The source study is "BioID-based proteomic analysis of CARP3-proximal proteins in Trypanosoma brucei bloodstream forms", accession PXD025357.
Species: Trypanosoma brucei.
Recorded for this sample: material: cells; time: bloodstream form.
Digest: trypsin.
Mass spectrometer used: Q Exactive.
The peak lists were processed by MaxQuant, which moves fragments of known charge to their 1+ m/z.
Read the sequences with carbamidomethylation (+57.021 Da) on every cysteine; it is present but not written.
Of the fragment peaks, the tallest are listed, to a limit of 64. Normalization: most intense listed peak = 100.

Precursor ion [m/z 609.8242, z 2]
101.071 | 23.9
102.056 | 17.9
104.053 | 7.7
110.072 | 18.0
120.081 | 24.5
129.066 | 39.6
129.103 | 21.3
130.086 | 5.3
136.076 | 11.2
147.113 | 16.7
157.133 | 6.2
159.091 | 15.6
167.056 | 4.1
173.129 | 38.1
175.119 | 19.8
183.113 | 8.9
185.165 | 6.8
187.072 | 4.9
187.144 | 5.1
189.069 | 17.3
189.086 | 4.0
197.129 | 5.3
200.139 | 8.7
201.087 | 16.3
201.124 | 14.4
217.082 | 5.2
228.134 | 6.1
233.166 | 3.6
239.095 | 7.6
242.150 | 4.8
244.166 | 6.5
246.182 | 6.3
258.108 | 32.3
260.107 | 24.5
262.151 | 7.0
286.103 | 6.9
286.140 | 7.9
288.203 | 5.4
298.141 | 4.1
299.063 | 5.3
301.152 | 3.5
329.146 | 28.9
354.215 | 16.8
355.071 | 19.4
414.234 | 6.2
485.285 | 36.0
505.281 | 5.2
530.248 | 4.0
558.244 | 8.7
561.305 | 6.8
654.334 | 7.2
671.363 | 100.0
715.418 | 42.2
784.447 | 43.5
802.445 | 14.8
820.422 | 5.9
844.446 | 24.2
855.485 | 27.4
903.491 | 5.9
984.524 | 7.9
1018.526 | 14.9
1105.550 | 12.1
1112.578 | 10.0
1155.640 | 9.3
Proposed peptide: LSDTSPLMQVK (almost certain)
Mods: none; Cleavages seen: 8 of 10; Taxon: Trypanosoma brucei; Measured neutral mass: 1217.634 Da
Fragment matches: y1 at 147.113, y2 at 246.182, y4 at 505.281, y6 at 715.418, y7 at 802.445, y8 at 903.491, y9 at 1018.526, y10 at 1105.550, b2 at 201.124, y1-18 at 129.103, y1-17 at 130.086, y7-18 at 784.447, b2-18 at 183.113, b3-18 at 298.141, a2 at 173.129, TSP internal at 286.140, Q immonium at 101.071, M immonium at 104.053